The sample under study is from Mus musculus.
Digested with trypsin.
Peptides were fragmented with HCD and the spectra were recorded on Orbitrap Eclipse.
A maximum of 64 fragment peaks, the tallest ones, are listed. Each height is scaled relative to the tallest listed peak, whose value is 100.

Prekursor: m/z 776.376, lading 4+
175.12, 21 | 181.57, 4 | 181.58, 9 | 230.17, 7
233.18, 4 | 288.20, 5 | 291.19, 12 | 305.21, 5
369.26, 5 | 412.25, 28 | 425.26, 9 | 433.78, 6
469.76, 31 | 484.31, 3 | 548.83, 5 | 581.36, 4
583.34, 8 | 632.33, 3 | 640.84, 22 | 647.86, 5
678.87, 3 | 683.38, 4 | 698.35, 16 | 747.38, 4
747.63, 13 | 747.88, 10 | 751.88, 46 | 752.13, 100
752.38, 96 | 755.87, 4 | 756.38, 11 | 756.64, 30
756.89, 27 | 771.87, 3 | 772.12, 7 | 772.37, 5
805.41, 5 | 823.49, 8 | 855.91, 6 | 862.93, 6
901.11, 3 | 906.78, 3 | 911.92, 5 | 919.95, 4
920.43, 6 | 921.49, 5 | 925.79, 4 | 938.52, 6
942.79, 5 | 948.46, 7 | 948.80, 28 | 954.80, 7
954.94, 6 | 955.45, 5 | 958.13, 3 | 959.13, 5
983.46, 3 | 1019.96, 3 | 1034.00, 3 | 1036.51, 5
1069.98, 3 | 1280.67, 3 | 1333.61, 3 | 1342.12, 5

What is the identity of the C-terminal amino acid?
R, that is, arginine.

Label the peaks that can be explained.
y1 = 175.12, y2 = 288.20, y3 = 425.26, y4 = 581.36, y4(2+) = 291.19, y6 = 823.49, y6(2+) = 412.25, y7 = 938.52, y7(2+) = 469.76, y10 = 1280.67, y10(2+) = 640.84, y11(2+) = 698.35, y12(2+) = 755.87, y14(2+) = 855.91, y15(2+) = 920.43, b1(2+) = 369.26, b2(2+) = 433.78, b3(2+) = 484.31, b4(2+) = 548.83, b5(2+) = 632.33, b10(2+) = 911.92, y7-17 = 921.49, y8-17 = 1036.51, y16-98(2+) = 954.94, y18-98(2+) = 1069.98, b5-98(2+) = 583.34, b6-98(2+) = 647.86, b7-98(2+) = 683.38, b9-98(2+) = 805.41, b10-98(2+) = 862.93, b11-98(2+) = 919.95, b13-98(2+) = 1034.00, p-98(4+) = 751.88, p-18(4+) = 771.87, p-17(4+) = 772.12, cleaved tag = 305.21, p-98(4+) 13C = 752.13, p-98(4+) 13C2 = 752.38, p-17(4+) 13C = 772.37

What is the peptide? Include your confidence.
#1 [TMTpro]-K[TMTpro]ETES[Phospho]EAEDDNLDDLERHLR: high

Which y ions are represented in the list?
y1, y2, y3, y4, y6, y7, y10, y11, y12, y14 and y15.

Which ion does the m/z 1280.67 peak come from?
m/z 1280.67 represents y10, namely the last 10 residues (NLDDLERHLR), charge 1+.

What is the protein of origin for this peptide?
Serine/arginine repetitive matrix protein 1 (Srrm1, Q52KI8), residues 911 to 930.